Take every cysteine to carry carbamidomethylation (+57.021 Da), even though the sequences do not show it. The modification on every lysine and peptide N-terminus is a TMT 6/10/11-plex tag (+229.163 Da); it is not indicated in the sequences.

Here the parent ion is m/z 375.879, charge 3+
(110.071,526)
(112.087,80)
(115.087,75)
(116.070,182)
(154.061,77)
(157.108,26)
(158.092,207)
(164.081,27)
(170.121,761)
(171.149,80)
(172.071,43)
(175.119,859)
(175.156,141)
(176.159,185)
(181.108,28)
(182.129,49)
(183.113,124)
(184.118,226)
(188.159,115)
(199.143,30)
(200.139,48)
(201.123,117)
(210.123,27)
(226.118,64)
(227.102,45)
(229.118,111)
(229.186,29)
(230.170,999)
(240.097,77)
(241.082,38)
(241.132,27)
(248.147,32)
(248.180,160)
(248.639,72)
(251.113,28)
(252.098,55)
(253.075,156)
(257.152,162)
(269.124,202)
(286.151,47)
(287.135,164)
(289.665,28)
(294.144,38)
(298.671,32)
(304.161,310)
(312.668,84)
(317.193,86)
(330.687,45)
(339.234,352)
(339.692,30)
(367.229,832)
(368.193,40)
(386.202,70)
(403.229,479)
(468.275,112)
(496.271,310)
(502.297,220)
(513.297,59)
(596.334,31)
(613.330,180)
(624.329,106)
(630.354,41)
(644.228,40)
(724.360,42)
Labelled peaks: 110.07 is H immonium, 112.09 is R-17 immonium, 157.11 is y1-18, 158.09 is y1-17, 171.15 is VV-28 internal, 175.12 is y1, 184.12 is b1^2, 199.14 is VV internal, 201.12 is VE-28 internal, 229.12 is VE internal, 230.17 is cleaved tag, 248.64 is b2^2, 286.15 is y2-18, 287.14 is y2-17, 304.16 is y2, 312.67 is b3^2, 339.23 is a1, 367.23 is b1, 386.20 is y3-17, 403.23 is y3, 468.28 is a2, 496.27 is b2, 502.30 is y4, 596.33 is a3, 613.33 is y5-17, 624.33 is b3, 630.35 is y5
Assignment: HEQVVER
Est. probability: 99%
Could also be: nothing close
Mods: only the fixed ones
Elemental formula: C45[13C]4H81N14[15N]O15
Cleavages seen: 6 of 6
From protein: Kinetochore protein Spc24 (SPC24, Q8NBT2)
Protein positions: 34-40
Organism: Homo sapiens
Residues whose order the peaks leave open: none

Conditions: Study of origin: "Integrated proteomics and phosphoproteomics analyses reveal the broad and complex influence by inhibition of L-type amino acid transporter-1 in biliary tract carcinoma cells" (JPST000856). Organism: Homo sapiens. Experimental condition: strain: KKU-213; material: biliary tract cancer cells; extract: whole proteome. Proteins were subjected to digestion with trypsin. Instrument used: Q Exactive.